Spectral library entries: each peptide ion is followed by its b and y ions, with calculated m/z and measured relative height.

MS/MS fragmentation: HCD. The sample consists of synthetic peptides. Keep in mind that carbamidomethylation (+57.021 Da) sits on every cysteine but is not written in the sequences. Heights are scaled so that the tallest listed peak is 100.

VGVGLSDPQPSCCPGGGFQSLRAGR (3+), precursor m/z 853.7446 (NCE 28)
1230.579 (2.0) (y24++)
1152.534 (12.0) (y22++)
1124.023 (4.0) (y21++)
1067.481 (17.0) (y20++)
1023.965 (9.0) (y19++)
966.452 (100.0) (y18++)
917.925 (3.0) (y17++)
853.896 (41.0) (y16++)
853.441 (7.0) (b9)
805.370 (1.0) (y15++)
761.854 (1.0) (y14++)
681.838 (2.0) (y13++)
628.330 (5.0) (b7)
601.823 (3.0) (y12++)
426.271 (2.0) (b5)
313.187 (4.0) (b4)
256.166 (2.0) (b3)
175.119 (1.0) (y1)
157.097 (3.0) (b2)

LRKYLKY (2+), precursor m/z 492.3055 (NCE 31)
802.530 (8.0) (b6)
714.419 (1.0) (y5)
674.435 (37.0) (b5)
561.351 (7.0) (b4)
401.769 (100.0) (b6++)
398.287 (2.0) (b3)
337.721 (1.0) (b5++)
310.176 (12.0) (y2)
270.192 (2.0) (b2)
182.081 (7.0) (y1)

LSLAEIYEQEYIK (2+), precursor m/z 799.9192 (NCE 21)
1485.747 (3.0) (y12)
1452.726 (6.0) (b12)
1398.715 (7.0) (y11)
1339.642 (6.0) (b11)
1285.631 (32.0) (y10)
1214.594 (46.0) (y9)
1176.578 (6.0) (b10)
1085.551 (50.0) (y8)
1047.536 (4.0) (b9)
972.467 (100.0) (y7)
919.477 (5.0) (b8)
809.404 (39.0) (y6)
790.435 (11.0) (b7)
743.377 (5.0) (y12++)
699.861 (25.0) (y11++)
680.361 (21.0) (y5)
643.319 (4.0) (y10++)
627.371 (34.0) (b6)
607.801 (3.0) (y9++)
552.303 (17.0) (y4)
543.279 (1.0) (y8++)
514.287 (50.0) (b5)
423.260 (19.0) (y3)
385.245 (34.0) (b4)
314.207 (22.0) (b3)
260.197 (16.0) (y2)
201.123 (17.0) (b2)
147.113 (28.0) (y1)

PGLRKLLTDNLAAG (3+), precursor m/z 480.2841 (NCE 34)
1108.647 (5.0) (b10)
994.604 (5.0) (b9)
879.577 (3.0) (b8)
778.530 (9.0) (b7)
665.446 (7.0) (b6)
646.888 (19.0) (b12++)
611.369 (58.0) (b11++)
554.827 (100.0) (b10++)
552.362 (5.0) (b5)
497.806 (19.0) (b9++)
440.292 (11.0) (b8++)
424.267 (7.0) (b4)
389.769 (5.0) (b7++)
268.166 (2.0) (b3)
218.114 (3.0) (y3)
155.081 (6.0) (b2)
147.076 (74.0) (y2)

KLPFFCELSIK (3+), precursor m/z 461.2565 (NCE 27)
1043.523 (3.0) (y8)
922.449 (8.0) (b7)
896.455 (18.0) (y7)
793.407 (5.0) (b6)
749.386 (100.0) (y6)
633.376 (24.0) (b5)
589.356 (77.0) (y5)
570.792 (26.0) (y9++)
561.786 (4.0) (b9++)
522.265 (2.0) (y8++)
486.307 (85.0) (b4)
461.728 (2.0) (b7++)
460.313 (44.0) (y4)
448.731 (12.0) (y7++)
397.207 (3.0) (b6++)
375.197 (25.0) (y6++)
347.229 (35.0) (y3)
339.239 (9.0) (b3)
317.192 (4.0) (b5++)
260.197 (11.0) (y2)
242.186 (16.0) (b2)
230.660 (2.0) (y4++)
147.113 (20.0) (y1)

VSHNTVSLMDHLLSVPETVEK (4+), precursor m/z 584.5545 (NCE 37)
1084.509 (23.0) (b10)
1001.551 (9.0) (y9)
888.467 (10.0) (y8)
849.443 (3.0) (y15++)
838.442 (6.0) (b8)
801.435 (3.0) (y7)
767.888 (6.0) (b14++)
725.358 (9.0) (b7)
724.372 (11.0) (b13++)
702.367 (100.0) (y6)
667.830 (18.0) (b12++)
654.331 (10.0) (b18+++)
638.326 (11.0) (b6)
611.288 (47.0) (b11++)
605.314 (27.0) (y5)
542.758 (2.0) (b10++)
539.257 (26.0) (b5)
476.271 (37.0) (y4)
438.210 (10.0) (b4)
375.224 (11.0) (y3)
351.687 (64.0) (y6++)
324.167 (15.0) (b3)
276.155 (19.0) (y2)
187.108 (2.0) (b2)
147.113 (23.0) (y1)